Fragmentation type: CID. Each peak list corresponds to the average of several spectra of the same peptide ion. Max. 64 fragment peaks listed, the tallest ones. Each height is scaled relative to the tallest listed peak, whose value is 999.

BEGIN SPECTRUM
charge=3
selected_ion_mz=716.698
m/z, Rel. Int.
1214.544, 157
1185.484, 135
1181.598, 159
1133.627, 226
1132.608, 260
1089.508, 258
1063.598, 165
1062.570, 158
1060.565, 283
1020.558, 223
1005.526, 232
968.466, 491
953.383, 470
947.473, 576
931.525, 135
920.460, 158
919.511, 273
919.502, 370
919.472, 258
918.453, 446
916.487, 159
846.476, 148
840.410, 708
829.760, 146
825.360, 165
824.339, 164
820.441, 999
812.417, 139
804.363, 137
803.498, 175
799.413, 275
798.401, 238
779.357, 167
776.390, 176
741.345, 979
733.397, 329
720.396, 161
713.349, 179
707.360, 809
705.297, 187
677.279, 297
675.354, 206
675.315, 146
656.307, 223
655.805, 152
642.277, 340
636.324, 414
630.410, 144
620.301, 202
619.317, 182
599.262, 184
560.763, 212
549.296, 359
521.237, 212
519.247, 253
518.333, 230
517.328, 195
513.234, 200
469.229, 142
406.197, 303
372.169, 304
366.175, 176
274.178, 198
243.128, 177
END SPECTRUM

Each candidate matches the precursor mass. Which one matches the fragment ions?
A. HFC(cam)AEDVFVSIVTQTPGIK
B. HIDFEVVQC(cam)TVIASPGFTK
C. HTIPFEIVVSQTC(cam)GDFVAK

Answer: B
The number of matched b and y ions is 0 for A, 12 for B and 3 for C.

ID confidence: high
Fragment assignments: y5 at 549.30, y6 at 636.32, y7 at 707.36, y8 at 820.44, y9 at 919.51, y10 at 1020.56, b3 at 366.18, b4 at 513.23, b5 at 642.28, b6 at 741.35, b7 at 840.41, b8 at 968.47, b11-H2O^2+ at 655.81, a6 at 713.35, a7 at 812.42, b11-H2O^2+ isotope at 656.31